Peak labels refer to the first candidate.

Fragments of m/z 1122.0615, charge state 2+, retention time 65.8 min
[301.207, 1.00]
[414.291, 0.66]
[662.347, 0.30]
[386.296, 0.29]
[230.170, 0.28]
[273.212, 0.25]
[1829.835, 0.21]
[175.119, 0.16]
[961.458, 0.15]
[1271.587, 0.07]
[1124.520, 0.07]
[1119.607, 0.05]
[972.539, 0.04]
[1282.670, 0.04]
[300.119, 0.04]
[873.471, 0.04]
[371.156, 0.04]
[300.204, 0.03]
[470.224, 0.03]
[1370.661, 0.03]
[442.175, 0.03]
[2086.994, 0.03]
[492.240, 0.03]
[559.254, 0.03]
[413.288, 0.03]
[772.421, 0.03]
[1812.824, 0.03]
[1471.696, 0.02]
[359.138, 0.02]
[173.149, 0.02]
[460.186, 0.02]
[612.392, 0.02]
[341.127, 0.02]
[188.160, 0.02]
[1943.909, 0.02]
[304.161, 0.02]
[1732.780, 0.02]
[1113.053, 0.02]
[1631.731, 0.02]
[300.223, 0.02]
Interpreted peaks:
175.119: y1
304.161: y2
492.240: y4
662.347: y6
961.458: y9
1124.520: y10
1271.587: y11
1370.661: y12
1471.696: y13
1631.731: y14
1732.780: y15
1829.835: y16
301.207: b1
414.291: b2
612.392: b4
772.421: b5
873.471: b6
972.539: b7
1119.607: b8
1282.670: b9
1812.824: y16-NH3
273.212: a1
386.296: a2
1113.053: prec-H2O++
300.119: internal PSD
341.127: internal PTC[Carbamidomethyl]-H2O
359.138: internal PTC[Carbamidomethyl]
371.156: internal PSDA
460.186: internal PTC[Carbamidomethyl]T
470.224: internal PSDAV
559.254: internal PTC[Carbamidomethyl]TV
230.170: intact tag
Match: [TMT6plex]-AIPTC[Carbamidomethyl]TVFYPSDAVSTER
Probability correct: 99%
Elemental formula: C96[13C]4H156N23[15N]O32S | Calculated monoisotopic mass: 2242.1143 Da | Mass error: -2.6 ppm | Share of listed intensity explained: 95% | Cleavages seen: 13 of 17 | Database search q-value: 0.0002 | Protein: Transketolase (TKTL2, A0A669DGC0) | Location: 442-459

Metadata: Sample: Oreochromis niloticus niloticus. The sample: fraction: 10. The digestion used trypsin. Run on Q Exactive, fragmented with HCD.